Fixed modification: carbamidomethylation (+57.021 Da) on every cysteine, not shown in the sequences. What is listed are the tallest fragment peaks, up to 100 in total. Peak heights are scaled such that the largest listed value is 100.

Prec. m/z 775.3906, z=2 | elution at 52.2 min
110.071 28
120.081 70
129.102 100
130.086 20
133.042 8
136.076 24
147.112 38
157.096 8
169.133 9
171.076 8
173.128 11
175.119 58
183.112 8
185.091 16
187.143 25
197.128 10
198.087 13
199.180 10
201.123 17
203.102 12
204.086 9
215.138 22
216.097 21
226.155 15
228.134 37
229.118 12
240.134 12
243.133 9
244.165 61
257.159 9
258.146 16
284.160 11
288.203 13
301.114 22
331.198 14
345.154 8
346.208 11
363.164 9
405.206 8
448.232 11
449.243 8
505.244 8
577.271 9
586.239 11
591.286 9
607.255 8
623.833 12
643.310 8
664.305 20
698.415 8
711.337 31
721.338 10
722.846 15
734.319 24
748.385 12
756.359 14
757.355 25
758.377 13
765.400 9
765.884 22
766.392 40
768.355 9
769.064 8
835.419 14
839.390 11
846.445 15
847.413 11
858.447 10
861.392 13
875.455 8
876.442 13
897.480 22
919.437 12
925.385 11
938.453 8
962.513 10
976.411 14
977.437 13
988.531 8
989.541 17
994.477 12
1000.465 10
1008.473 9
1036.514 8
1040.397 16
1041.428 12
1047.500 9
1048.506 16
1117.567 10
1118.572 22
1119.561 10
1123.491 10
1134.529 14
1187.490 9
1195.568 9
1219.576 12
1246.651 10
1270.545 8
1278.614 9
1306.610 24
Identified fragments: 147.112 (y1 +K); 244.165 (y2 +P); 331.198 (y3 +S); 201.123 (b2 +SI); 698.415 (b6); 1219.576 (b10); 1306.610 (b11 +S); 129.102 (y1-H2O); 130.086 (y1-NH3); 226.155 (y2-H2O); 183.112 (b2-H2O); 173.128 (a2); 1278.614 (a11); 133.042 (imm. C(cam))
Proposed peptides:
- SIRDIIMTCESPK	very likely
PTMs: only the fixed ones; Molecular formula: C64H112N18O22S2; Precursor error: +1.7 ppm; Share of listed intensity explained: 21%; Bond coverage: 5 of 12; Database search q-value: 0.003; Protein's organism: Nasonia vitripennis; Measured neutral mass: 1548.767 Da; Order not fixed by the main ion series: S1-I2, R3-I6, M7-E10

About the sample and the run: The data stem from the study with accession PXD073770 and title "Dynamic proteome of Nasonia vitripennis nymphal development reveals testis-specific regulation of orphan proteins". The sample originates from Nasonia vitripennis. Digest: trypsin. The spectra were recorded on Q Exactive HF.